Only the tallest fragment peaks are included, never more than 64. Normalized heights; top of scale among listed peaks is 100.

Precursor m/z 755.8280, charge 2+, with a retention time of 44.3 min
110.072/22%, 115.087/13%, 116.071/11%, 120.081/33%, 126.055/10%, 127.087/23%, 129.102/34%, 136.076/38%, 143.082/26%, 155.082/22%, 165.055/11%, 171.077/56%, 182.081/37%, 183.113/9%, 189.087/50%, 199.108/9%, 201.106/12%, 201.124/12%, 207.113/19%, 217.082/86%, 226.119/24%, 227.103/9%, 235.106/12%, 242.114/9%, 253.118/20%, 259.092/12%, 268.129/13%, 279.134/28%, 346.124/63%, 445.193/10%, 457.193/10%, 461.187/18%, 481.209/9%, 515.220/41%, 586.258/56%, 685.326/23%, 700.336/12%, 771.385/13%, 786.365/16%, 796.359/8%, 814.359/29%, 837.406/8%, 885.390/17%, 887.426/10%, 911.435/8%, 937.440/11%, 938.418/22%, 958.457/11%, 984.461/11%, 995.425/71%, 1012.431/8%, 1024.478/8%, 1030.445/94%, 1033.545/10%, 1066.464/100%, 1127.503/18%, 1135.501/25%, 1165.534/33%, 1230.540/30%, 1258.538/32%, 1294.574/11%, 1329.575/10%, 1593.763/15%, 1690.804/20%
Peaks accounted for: y1 at 182.081; y2 at 253.118; y4 at 481.209; y9 at 995.425; y10 at 1066.464; y11 at 1165.534; y12 at 1294.574; b2 at 217.082; b3 at 346.124; b4 at 445.193; b10 at 1030.445; b11 at 1127.503; b12 at 1258.538; b13 at 1329.575; y2-18 at 235.106; b10-18 at 1012.431; a2 at 189.087; a12 at 1230.540; internal-EE at 259.092; Imm-Y at 136.076
Leading candidate: SEEVAGGREDPMAY (prob. 99%)
Modified residues: none
Formula: C62H95N17O25S
Monoisotopic mass: 1509.6406 Da
Precursor mass error: +0.6 ppm
Share of listed intensity explained: 48%
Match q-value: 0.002
Residues whose order the peaks leave open: S1-E2, G6-D10

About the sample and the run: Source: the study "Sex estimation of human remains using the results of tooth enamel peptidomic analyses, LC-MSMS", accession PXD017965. Origin (species): Homo sapiens. Enamel etched with 1.5 M HCl (three 4-min or one 10-min incubation), dried, desalted on SDB-XC StageTips; nanoLC on 50 cm C18 column, Q Exactive Plus, data-dependent HCD MS/MS. Recorded for this sample: material: tooth enamel (archaeological remains). No protease step here; the peptides were measured undigested.